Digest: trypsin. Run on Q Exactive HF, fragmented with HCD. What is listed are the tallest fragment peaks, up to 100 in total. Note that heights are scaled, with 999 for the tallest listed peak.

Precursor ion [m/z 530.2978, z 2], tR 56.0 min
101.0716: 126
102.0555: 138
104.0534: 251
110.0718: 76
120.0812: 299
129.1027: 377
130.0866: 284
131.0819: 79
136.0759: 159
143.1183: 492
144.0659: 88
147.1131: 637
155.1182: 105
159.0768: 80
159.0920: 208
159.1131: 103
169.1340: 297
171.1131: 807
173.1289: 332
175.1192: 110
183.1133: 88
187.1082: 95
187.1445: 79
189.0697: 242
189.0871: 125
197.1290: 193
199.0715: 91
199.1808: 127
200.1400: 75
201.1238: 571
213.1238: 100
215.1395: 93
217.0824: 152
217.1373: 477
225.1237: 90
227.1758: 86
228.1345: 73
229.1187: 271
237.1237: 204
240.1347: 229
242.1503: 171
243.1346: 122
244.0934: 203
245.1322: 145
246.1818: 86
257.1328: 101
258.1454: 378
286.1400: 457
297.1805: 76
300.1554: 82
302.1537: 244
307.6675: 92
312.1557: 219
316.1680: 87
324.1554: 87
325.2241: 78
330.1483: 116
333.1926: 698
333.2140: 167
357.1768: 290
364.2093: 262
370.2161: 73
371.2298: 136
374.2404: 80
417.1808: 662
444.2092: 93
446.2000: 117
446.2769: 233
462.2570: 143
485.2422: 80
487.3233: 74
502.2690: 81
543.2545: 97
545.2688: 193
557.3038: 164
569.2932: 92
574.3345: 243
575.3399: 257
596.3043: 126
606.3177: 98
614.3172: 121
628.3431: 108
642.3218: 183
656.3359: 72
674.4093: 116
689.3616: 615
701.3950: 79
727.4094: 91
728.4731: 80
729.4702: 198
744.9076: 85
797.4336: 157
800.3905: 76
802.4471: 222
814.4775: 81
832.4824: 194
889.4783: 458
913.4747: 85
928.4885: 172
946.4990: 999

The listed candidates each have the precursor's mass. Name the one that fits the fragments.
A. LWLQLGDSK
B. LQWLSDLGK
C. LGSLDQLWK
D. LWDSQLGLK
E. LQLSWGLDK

Which one? C, LGSLDQLWK.

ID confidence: firm, 99%
Marked peaks:
147.1131: y1
333.1926: y2
446.2769: y3
574.3345: y4
689.3616: y5
802.4471: y6
889.4783: y7
946.4990: y8
171.1131: b2
258.1454: b3
371.2298: b4
614.3172: b6
913.4747: b8
129.1027: y1-H2O
130.0866: y1-NH3
316.1680: y2-NH3
557.3038: y4-NH3
928.4885: y8-H2O
240.1347: b3-H2O
596.3043: b6-H2O
143.1183: a2
357.1768: internal LDQ
444.2092: internal SLDQ
543.2545: internal DQLW
101.0716: immonium Q
159.0920: immonium W